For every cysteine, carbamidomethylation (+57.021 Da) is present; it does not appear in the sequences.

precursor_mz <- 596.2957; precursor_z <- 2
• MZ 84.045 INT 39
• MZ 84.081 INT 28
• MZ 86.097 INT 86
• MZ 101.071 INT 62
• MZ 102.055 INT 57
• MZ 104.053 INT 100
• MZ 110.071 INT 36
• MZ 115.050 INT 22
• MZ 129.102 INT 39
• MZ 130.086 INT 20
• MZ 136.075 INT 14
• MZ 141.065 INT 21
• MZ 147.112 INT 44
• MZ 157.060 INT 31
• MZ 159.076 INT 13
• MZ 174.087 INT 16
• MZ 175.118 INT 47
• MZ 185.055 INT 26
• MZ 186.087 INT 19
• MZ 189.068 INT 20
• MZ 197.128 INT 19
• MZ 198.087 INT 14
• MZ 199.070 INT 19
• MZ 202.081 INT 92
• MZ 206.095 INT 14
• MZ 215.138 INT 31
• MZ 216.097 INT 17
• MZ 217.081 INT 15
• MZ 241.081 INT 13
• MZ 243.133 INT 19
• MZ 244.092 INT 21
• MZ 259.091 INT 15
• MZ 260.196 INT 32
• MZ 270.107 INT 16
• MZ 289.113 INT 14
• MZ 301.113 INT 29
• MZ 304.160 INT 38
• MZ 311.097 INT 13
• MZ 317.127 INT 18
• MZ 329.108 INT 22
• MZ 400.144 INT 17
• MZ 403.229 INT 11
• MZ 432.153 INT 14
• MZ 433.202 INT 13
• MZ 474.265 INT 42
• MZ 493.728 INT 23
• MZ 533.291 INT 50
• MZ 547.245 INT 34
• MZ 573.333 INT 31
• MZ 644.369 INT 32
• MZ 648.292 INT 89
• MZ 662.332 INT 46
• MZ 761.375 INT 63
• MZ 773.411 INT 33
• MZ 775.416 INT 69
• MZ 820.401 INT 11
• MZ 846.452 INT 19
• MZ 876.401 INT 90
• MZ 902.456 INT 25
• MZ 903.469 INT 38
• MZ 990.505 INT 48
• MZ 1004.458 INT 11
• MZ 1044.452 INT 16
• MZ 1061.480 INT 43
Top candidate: SNSGALEGSEIK
How sure: very high
Chemical formula: C48H82N14O21; Monoisotopic mass: 1190.5779 Da; Share of listed intensity explained: 40%; Species: Sparus aurata
Fragment matches: imm(E-H2O) at 84.045, imm(K-NH3) at 84.081, imm(L/I) at 86.097, imm(E) at 102.055, y1-H2O at 129.102, y1-NH3 at 130.086, y1 at 147.112, a2 at 174.087, b2-NH3 at 185.055, SGA-H2O internal at 198.087, b2 at 202.081, SGA internal at 216.097, y2 at 260.196, b3 at 289.113, b4-NH3 at 329.108, b5-NH3 at 400.144, y5 at 533.291, y6 at 662.332, y7 at 775.416, y8 at 846.452, y9 at 903.469, y10 at 990.505
Likely interfering peptide: MGQDLTNEER (2+), giving y1 at 175.118, b2 at 189.068, y2 at 304.160, b3 at 317.127, b4 at 432.153, y3 at 433.202, y4 at 547.245, y5 at 648.292, y6 at 761.375, y7 at 876.401, y8 at 1004.458, y9 at 1061.480

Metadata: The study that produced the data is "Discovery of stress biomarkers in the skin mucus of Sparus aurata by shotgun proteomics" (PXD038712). Species sampled: Sparus aurata. Conditions of this sample: material: skin mucus; treatment: hypoxia. Proteins were subjected to digestion with trypsin. Spectra were acquired on Q Exactive.